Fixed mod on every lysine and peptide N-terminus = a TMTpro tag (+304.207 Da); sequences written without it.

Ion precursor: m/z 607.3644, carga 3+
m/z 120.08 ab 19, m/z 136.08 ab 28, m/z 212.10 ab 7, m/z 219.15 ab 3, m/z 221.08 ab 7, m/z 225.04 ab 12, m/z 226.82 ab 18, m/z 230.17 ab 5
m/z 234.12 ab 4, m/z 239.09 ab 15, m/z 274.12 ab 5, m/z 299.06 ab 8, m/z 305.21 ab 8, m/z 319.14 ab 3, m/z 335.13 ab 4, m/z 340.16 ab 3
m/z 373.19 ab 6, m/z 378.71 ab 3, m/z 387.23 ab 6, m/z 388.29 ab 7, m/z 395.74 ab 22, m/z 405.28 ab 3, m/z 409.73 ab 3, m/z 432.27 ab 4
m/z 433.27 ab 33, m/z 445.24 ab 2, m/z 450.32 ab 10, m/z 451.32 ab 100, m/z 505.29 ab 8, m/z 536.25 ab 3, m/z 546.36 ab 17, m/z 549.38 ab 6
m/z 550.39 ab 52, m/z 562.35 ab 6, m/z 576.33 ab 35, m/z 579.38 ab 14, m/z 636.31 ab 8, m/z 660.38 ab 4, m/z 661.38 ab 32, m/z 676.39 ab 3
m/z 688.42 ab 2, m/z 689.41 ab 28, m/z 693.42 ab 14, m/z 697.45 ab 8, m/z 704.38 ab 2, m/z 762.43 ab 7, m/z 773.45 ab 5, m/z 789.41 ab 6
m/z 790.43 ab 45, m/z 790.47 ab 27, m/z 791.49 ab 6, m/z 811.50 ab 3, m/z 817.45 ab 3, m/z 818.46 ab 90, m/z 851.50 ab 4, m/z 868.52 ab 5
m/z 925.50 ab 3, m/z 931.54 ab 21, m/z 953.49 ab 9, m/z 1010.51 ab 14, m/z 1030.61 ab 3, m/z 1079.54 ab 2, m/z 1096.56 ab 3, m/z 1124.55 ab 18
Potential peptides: {"AEALEIVPNQK": "99%"}
Elemental formula: C69[13C]14H140N16[15N]4O24
Calculated mass: 1819.0700 Da
Precursor mass error: +0.7 ppm
Protein's organism: Bdellovibrio bacteriovorus
Observed mass: 1819.071 Da
Peak labels:
ion	m/z
internal PN	212.10
tag ion	305.21
internal PNQ	340.16
y4-NH3++	387.23
y4++	395.74
y1	451.32
b2	505.29
y2-NH3	562.35
b3	576.33
y2	579.38
y3-NH3	676.39
b4	689.41
y3	693.42
y4-NH3	773.45
y4	790.47
b5	818.46
b6	931.54
b7	1030.61

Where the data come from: The protease here was trypsin. The instrument used was Orbitrap Fusion Lumos.